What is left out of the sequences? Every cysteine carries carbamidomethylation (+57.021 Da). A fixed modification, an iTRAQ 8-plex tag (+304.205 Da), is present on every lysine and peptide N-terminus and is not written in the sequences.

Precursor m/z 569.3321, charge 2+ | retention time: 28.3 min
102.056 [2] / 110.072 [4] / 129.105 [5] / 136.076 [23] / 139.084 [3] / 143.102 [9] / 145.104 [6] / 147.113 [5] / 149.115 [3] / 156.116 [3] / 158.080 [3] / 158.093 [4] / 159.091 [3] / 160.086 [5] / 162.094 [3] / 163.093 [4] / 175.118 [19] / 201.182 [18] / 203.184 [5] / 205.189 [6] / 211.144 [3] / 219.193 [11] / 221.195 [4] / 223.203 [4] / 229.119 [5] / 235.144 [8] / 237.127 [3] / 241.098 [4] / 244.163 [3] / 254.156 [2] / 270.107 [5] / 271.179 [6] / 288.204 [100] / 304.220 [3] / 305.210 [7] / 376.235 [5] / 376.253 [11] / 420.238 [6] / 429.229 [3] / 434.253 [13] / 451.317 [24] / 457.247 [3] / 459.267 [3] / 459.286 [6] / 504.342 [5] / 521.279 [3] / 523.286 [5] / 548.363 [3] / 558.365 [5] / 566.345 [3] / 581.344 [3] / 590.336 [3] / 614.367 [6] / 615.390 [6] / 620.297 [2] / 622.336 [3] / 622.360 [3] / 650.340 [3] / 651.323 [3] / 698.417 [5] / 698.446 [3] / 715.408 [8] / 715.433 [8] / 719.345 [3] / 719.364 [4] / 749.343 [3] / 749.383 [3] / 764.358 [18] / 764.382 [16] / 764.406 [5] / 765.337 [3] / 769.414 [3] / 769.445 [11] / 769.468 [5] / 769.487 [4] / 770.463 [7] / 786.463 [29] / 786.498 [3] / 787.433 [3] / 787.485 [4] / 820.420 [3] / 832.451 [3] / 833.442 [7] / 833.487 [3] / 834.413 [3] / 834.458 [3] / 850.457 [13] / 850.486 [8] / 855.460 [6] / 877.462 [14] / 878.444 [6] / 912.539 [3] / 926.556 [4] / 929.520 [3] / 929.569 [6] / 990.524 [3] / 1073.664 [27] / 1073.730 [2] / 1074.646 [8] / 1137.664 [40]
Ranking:
1. AM(+15.99)VLDLR [high, 95%]
PTMs: oxidation on M2
Molecular formula: C42[13C]7H88N13[15N]O14S
Calculated mass: 1136.6530 Da
Precursor mass error: -3.0 ppm
Cleavages seen: 5 of 6
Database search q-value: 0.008
Species: Felis catus
Precursor neutral mass: 1136.650 Da
Stretches of unproven order: L4-D5
Identified fragments: y1-NH3 = 158.093; y1 = 175.118; y2-NH3 = 271.179; y2 = 288.204; b1 = 376.253; b2-CH4SO = 459.286; b2 = 523.286; y5 = 615.390; b3 = 622.360; b5-H2O = 832.451; b5 = 850.457; precursor = 1137.664

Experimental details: Sample organism: Felis catus. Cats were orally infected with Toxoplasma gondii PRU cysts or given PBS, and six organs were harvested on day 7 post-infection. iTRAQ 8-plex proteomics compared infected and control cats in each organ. Sample conditions: time: 7 days post-infection. Proteins were digested with trypsin. Note that the instrument was TripleTOF 5600.